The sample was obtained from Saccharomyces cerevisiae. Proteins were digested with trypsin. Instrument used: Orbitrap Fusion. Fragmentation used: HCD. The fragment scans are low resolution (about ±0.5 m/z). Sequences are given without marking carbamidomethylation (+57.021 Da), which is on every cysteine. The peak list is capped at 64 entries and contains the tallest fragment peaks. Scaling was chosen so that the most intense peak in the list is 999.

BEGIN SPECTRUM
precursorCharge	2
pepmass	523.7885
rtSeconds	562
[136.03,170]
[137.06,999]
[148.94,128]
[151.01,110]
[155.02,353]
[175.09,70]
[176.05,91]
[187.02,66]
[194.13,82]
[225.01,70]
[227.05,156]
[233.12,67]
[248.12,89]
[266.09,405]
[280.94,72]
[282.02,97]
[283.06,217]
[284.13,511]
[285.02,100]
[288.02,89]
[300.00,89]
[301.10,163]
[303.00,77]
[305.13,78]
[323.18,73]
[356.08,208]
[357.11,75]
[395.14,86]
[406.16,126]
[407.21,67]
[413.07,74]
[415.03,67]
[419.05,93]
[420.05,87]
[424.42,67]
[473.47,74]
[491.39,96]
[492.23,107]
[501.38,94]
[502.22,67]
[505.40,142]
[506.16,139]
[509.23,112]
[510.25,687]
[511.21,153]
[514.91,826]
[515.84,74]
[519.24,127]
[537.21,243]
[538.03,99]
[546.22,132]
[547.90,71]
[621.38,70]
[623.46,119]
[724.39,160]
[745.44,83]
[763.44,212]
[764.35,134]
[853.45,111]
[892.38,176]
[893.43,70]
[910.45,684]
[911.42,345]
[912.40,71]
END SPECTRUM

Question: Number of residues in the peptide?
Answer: Residue count: 9.

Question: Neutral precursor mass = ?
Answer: Result 1045.562 Da; calc: (m/z − 1.00728) × 2.

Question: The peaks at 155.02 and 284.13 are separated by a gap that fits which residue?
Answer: The gap amounts to 129.11; the matching residue is glutamate (E) at residue mass 129.04.

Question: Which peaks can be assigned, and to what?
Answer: 137.06 = y1-H2O; 514.91 = p-H2O²⁺; 510.25 = y4; 910.45 = y8; 284.13 = y2; 266.09 = y2-H2O; 155.02 = y1; 911.42 = y8 13C; 537.21 = b5; 763.44 = b7; 892.38 = b8; 724.39 = y6; 511.21 = y4 13C; 764.35 = b7 13C; 519.24 = b5-H2O; 406.16 = b4-H2O; 623.46 = y5; 853.45 = y7; 492.23 = y4-H2O; 538.03 = b5 13C; 176.05 = b2-H2O; 395.14 = y3-H2O; 745.44 = b7-H2O; 194.13 = b2; 305.13 = b3-H2O; 413.07 = y3; 323.18 = b3

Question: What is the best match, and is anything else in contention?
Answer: K[Label:13C(6)15N(2)]GETLPEEK[Label:13C(6)15N(2)]
Est. probability: 99%